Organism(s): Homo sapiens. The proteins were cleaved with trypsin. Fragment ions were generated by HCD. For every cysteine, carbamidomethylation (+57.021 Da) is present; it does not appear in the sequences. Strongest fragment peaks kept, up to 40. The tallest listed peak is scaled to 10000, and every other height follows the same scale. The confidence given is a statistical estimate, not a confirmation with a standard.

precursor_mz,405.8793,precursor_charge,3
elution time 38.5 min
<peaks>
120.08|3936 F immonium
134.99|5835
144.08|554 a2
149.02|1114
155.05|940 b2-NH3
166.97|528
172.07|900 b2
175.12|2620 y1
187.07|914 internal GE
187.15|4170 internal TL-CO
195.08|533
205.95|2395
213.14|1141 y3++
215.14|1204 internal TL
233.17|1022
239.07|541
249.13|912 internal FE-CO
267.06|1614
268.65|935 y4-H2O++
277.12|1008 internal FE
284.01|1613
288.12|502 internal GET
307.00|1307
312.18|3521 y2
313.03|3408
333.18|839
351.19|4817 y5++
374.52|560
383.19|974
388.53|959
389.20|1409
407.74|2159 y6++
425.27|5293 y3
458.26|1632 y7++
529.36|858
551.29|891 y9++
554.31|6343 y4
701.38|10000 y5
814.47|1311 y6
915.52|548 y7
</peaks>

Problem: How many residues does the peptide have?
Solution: Peptide length = 10 residues.

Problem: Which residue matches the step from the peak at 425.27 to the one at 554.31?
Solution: Observed difference: 129.04. Matching residue: glutamate (E). Residue mass: 129.04.

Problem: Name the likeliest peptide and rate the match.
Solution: NGETLFELHR, secure

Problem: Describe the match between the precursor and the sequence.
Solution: The error is +9.6 ppm, given a calculated m/z of 405.8754.